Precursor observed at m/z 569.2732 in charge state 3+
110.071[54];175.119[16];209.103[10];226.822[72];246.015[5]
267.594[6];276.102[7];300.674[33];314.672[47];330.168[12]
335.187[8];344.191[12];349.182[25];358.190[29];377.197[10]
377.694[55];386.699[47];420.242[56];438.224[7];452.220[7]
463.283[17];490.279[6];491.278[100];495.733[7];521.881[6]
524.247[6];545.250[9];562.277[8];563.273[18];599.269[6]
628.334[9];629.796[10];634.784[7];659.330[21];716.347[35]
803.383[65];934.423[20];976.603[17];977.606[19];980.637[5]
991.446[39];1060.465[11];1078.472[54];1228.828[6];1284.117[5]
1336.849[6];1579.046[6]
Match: (tmtpro)-DAHSGMSGPNAAMR
Confidence in the match: confident
Could also be: -
Modifications: a TMTpro tag on the N-terminus
Chemical formula: C62[13C]7H113N21[15N]2O23S2
Calculated mass: 1704.7997 Da
Precursor error: -1.1 ppm
Share of listed intensity explained: 79%
Cleavages seen: 12 of 13
Neutral mass: 1704.798 Da
Assigned peaks: 110.07 = imm. H, 175.12 = y(1), 209.10 = internal-AH, 276.10 = internal-SGM, 314.67 = b(3)++, 330.17 = y(6)++, 349.18 = b(4)-H2O++, 358.19 = b(4)++, 377.20 = y(3), 377.69 = b(5)-H2O++, 386.70 = b(5)++, 420.24 = b(1), 452.22 = b(6)++, 463.28 = a(2), 491.28 = b(2), 495.73 = b(7)++, 524.25 = b(8)++, 545.25 = y(5)-NH3, 562.28 = y(5), 563.27 = precursor-H2O+++, 599.27 = y(12)-H2O++, 628.33 = b(3), 629.80 = b(10)++, 634.78 = y(13)-H2O++, 659.33 = y(6), 716.35 = y(7), 803.38 = y(8), 934.42 = y(9), 991.45 = y(10), 1060.47 = y(11)-H2O, 1078.47 = y(11)

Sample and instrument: Protein digestion was performed with trypsin. The instrument was Orbitrap Fusion Lumos.